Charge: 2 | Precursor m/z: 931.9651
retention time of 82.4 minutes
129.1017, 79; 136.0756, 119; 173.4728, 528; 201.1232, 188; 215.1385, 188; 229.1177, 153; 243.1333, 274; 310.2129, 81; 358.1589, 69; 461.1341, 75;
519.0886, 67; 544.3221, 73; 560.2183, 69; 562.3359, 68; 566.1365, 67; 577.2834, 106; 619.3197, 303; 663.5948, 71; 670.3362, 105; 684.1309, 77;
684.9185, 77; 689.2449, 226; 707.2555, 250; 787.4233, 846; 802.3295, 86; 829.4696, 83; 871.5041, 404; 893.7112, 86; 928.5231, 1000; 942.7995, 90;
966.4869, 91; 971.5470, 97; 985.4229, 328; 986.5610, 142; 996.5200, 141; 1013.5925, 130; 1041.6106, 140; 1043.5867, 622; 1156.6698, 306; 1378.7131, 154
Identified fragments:
ion	m/z
y2 +VP	215.1385
y5 +HPL	562.3359
y9	986.5610
y10 +G	1043.5867
y11 +I	1156.6698
b2 +DL	229.1177
b3 +E	358.1589
b5 +DS	560.2183
b6 +M(+15.99)	707.2555
y3-H2O	310.2129
y8-H2O	871.5041
b6-H2O	689.2449
b7-H2O	802.3295
a2	201.1232
Suggested sequence: DLEDSM(+15.99)IGPEVVHPLVP
Confidence: 99%
Other contenders: n/a
Modifications: oxidation on M6; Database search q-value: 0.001; Protein match: Syndecan-4 (SDC4, P31431)

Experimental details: The sample is from Homo sapiens. The sample: material: B lymphoblastoid cells (EBV-transformed), HLA-DQ8 immunopurified peptides; extract: anti-HLA-DQ immunoaffinity, acid elution. Prep note: protease digestion skipped. Acquisition instrument: Orbitrap Fusion.